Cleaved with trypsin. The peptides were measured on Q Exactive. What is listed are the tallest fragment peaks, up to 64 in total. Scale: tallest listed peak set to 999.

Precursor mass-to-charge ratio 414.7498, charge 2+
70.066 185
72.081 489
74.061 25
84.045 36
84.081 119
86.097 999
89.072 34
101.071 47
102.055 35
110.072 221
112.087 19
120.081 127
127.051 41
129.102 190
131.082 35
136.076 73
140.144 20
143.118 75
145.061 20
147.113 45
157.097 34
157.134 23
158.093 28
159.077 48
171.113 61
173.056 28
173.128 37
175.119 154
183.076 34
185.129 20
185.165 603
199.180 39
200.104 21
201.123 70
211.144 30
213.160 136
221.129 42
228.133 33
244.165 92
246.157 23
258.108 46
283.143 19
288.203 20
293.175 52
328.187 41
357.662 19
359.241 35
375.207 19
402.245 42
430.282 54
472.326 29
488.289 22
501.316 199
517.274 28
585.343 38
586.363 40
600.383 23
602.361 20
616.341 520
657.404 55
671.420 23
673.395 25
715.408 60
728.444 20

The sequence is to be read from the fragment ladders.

With a charge of 2+, the precursor at m/z 414.7498 amounts to 827.485 Da as a neutral molecule.

y fragments, read from the C-terminus, starting with one water and one proton (19.018):
y1 175.119: +156.101 = R
y2 246.157: +71.038 = A
y3 359.241: +113.084 = L/I
y4 430.282: +71.041 = A
y5 501.316: +71.034 = A
y6 616.341: +115.025 = D
y7 715.408: +99.067 = V
Gap between the last y ion and the whole peptide (MH+): 113.08 = L/I

Reading the b ions from the N-terminus, with a proton (1.007) as the start:
b2 213.160: +212.153 = a gap (could be L/I + V, in either order)
b3 328.187: +115.027 = D

This spectrum was matched to LVDAAIAR, which has a computed mass of 827.487 Da. Telling L from I takes more than these masses.

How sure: 99%
Annotation:
- 175.119: y1
- 246.157: y2
- 359.241: y3
- 430.282: y4
- 501.316: y5
- 616.341: y6
- 715.408: y7
- 213.160: b2
- 328.187: b3
- 158.093: y1-17
- 185.165: a2
- 157.134: internal AI-28
- 185.129: internal AI
- 258.108: internal DAA
- 72.081: imm V
- 86.097: imm L/I
- 112.087: imm R-17